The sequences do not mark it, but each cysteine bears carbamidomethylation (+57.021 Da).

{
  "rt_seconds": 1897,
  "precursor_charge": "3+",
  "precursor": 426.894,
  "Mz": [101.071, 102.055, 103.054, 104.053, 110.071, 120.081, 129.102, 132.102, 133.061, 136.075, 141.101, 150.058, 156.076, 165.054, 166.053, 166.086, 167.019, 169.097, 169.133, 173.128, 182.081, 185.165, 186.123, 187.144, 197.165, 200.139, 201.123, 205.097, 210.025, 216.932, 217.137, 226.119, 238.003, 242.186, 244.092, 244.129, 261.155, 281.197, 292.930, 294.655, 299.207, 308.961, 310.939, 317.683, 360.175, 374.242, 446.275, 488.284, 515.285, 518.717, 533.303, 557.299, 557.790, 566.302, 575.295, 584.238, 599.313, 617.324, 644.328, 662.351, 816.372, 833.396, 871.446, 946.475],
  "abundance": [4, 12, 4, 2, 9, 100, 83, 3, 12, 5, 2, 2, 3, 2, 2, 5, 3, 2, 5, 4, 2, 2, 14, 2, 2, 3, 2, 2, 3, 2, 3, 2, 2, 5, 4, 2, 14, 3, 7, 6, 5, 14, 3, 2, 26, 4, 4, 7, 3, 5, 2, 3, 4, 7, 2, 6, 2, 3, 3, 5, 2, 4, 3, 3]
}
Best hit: FGKISEENIKN
Probability: 0.99
Mods: none
Theoretical neutral mass: 1277.6616 Da
From protein: AP-2 complex subunit mu (AP2M1, Q96CW1)
Protein's organism: Homo sapiens
Measured neutral mass: 1277.660 Da
Termini: one end was not made by the enzyme
Order not shown by the fragments: none
Fragment assignments:
- 102.055: imm(E)
- 120.081: imm(F)
- 133.061: y(1)
- 205.097: b(2)
- 244.129: y(2)-NH3
- 261.155: y(2)
- 299.207: int GKI
- 374.242: y(3)
- 446.275: b(4)
- 488.284: y(4)
- 533.303: b(5)
- 557.299: y(10)-H2O²⁺
- 557.790: y(10)-NH3²⁺
- 566.302: y(10)²⁺
- 599.313: y(5)-H2O
- 617.324: y(5)
- 662.351: b(6)
- 816.372: y(7)-NH3
- 833.396: y(7)
- 946.475: y(8)

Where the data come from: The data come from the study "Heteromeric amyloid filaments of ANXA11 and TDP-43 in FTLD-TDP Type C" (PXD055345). This sample is of Homo sapiens origin. Conditions of this sample: material: prefrontal cortex, sarkosyl-insoluble filament extract; clinical group: FTLD-TDP type C; extract: sarkosyl-insoluble, chymotrypsin digest; fraction: 2. The digest was prepared with chymotrypsin. The instrument in this experiment was Q Exactive Plus; ions were fragmented by HCD.